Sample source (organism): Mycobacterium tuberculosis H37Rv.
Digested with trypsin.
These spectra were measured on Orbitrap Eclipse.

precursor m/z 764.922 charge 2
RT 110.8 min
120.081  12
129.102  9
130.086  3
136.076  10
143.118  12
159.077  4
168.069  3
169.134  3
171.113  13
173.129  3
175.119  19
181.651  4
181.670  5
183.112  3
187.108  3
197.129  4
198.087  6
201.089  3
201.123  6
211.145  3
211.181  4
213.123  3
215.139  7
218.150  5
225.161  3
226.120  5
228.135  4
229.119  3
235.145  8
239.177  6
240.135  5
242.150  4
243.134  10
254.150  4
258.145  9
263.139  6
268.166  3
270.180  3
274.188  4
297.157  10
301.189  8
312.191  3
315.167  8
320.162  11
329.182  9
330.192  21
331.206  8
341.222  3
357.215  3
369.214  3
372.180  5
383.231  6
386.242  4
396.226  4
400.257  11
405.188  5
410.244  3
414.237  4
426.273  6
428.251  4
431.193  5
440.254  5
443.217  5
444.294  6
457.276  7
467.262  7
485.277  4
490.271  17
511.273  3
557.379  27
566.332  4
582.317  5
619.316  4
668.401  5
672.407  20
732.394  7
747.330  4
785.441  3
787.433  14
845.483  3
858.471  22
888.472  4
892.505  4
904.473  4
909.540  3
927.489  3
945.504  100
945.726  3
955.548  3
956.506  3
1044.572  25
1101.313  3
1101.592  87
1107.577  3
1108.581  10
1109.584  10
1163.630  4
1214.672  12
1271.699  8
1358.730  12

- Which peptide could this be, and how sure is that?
  VASGLGVSADDLLGVR
Probability: 99%

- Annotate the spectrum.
  143.118 a2, 159.077 int AS, 171.113 b2, 175.119 y1, 187.108 int VS, 201.123 int DL-CO, 228.135 int GLG, 229.119 int DL, 240.135 b3-H2O, 258.145 b3, 270.180 int LGV, 274.188 y2, 297.157 b4-H2O, 315.167 b4, 329.182 int ASGL, 331.206 y3, 357.215 int LGVS, 400.257 a5, 410.244 b5-H2O, 428.251 b5, 444.294 y4, 457.276 a6, 467.262 b6-H2O, 485.277 b6, 557.379 y5, 566.332 b7-H2O, 672.407 y6, 787.433 y7, 858.471 y8, 927.489 y9-H2O, 945.504 y9, 1044.572 y10, 1101.592 y11, 1214.672 y12, 1271.699 y13, 1358.730 y14

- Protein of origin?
  Conserved protein (Rv1531, O53905), residues 87 to 102.

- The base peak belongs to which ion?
  The peak at m/z 945.504 is the ion y9, which here means the last 9 residues (SADDLLGVR), charge 1+.

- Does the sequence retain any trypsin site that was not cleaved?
  No site was missed.

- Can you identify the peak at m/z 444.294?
  m/z 444.294 is assigned as y4, that is, the last 4 residues (LGVR), charge 1+.